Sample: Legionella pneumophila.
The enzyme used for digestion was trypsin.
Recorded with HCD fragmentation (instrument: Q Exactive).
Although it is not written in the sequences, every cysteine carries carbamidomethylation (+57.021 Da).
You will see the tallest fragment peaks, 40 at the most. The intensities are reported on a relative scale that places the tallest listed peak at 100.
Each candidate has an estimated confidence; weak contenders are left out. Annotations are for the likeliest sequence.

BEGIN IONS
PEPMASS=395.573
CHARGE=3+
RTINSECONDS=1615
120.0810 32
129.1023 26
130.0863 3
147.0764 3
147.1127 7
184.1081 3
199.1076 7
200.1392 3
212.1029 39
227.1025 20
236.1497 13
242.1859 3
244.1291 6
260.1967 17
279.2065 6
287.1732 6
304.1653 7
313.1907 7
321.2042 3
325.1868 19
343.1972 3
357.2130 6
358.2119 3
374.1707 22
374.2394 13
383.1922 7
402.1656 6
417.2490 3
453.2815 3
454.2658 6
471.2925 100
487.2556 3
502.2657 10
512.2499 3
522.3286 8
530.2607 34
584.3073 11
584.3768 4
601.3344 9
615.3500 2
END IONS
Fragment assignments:
147.1127	y1 +K
260.1967	y2 +L
374.2394	y3 +N
471.2925	y4 +P
236.1497	y4 2+
584.3768	y5 +L
454.2658	b4
601.3344	b5 +F
129.1023	y1-H2O
130.0863	y1-NH3
242.1859	y2-H2O
357.2130	y3-NH3
453.2815	y4-H2O
584.3073	b5-NH3
184.1081	int(PN-CO)
199.1076	int(PE-CO)
212.1029	int(PN)
227.1025	int(PE)
325.1868	int(LPN)
358.2119	int(FLP)
374.1707	int(PEF)
487.2556	int(PEFL)
502.2657	int(KPEF)
120.0810	Imm-F
Best candidate: VKPEFLPNLK
Confidence: very high
PTMs: none
Chemical formula: C57H93N13O14
Monoisotopic mass: 1183.6965 Da
Backbone bonds with an ion: 6 of 9
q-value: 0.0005
Order not shown by the fragments: V1-E4